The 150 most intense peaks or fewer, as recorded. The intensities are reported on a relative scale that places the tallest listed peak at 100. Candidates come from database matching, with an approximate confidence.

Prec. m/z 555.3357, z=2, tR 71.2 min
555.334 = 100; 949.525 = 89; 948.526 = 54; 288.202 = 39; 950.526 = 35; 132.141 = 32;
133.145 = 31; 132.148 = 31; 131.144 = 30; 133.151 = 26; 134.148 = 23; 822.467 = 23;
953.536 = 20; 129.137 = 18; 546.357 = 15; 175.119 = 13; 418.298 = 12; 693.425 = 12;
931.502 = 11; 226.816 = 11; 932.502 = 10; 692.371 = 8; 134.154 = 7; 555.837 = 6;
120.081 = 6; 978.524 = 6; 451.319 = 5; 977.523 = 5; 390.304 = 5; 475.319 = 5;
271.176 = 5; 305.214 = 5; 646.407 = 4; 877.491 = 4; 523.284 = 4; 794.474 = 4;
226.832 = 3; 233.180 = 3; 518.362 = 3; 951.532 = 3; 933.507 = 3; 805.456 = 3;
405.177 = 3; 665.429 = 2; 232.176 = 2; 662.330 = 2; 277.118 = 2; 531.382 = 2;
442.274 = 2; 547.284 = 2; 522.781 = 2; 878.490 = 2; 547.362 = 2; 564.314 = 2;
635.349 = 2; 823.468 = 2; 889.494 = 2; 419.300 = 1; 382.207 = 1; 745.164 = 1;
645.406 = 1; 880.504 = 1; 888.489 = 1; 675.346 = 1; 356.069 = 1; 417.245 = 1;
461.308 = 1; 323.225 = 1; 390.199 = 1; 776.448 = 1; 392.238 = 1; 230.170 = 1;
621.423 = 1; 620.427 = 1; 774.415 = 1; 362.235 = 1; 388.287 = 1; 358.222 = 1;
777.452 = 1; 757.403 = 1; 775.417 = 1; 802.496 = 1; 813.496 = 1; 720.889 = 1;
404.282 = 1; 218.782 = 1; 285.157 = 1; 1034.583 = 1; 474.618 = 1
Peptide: [+304.2071]-LGAFEIR - 0.99
PTMs: a TMTpro tag on the N-terminus
Molecular formula: C45[13C]7H85N11[15N]2O13
Intensity explained: 60%
Bonds covered: 6 of 6
Neutral mass: 1108.657 Da
Peaks accounted for: 120.081 (Imm-F) | 129.137 (tag reporter) | 131.144 (tag reporter) | 132.141 (tag reporter) | 132.148 (tag reporter) | 133.145 (tag reporter) | 133.151 (tag reporter) | 134.148 (tag reporter) | 134.154 (tag reporter) | 175.119 (y1) | 271.176 (y2-NH3) | 288.202 (y2) | 305.214 (tag ion) | 390.199 (int(FEI)) | 390.304 (a1) | 405.177 (int(GAFE)) | 417.245 (y3) | 418.298 (b1) | 419.300 (b1+i) | 475.319 (b2) | 518.362 (a3) | 546.357 (b3) | 547.284 (y4-NH3) | 547.362 (b3+i) | 555.334 (precursor^2) | 555.837 (precursor^2+i) | 564.314 (y4) | 635.349 (y5) | 665.429 (a4) | 675.346 (y6-NH3) | 692.371 (y6) | 693.425 (b4) | 794.474 (a5) | 822.467 (b5) | 823.468 (b5+i)

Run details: Proteolysis: trypsin. Data were collected on Orbitrap Fusion Lumos.